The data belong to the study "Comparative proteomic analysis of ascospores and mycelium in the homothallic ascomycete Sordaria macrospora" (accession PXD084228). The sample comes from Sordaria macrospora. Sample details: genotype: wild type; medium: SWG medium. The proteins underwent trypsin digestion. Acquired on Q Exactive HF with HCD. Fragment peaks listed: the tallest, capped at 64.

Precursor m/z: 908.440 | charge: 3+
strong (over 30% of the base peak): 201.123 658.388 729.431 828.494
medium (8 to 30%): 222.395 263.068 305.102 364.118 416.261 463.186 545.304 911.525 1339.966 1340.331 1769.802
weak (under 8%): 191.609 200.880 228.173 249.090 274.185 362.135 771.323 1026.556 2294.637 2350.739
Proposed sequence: SIVTM[Oxidation]DVKPWDDETDM[Oxidation]VALEAAVR
Match probability: 0.90
Elemental formula: C116H187N29O42S2 | Calculated mass: 2722.2830 Da | Explained intensity: 80% | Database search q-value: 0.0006 | Organism: Sordaria macrospora | Observed mass: 2722.298 Da | Order not fixed by the main ion series: S1-I2, V3-M16, V23-R24
Assignments: y2 at 274.19; y4 at 416.26; y5 at 545.30; y6 at 658.39; y7 at 729.43; y8 at 828.49; b2 at 201.12; y9-CH4SO at 911.53; y10-CH4SO at 1026.56; internal VK at 228.17; internal TM[Oxidation] at 249.09; internal M[Oxidation]D at 263.07; internal M[Oxidation]DV at 362.14; internal TM[Oxidation]D at 364.12; internal VTM[Oxidation]D at 463.19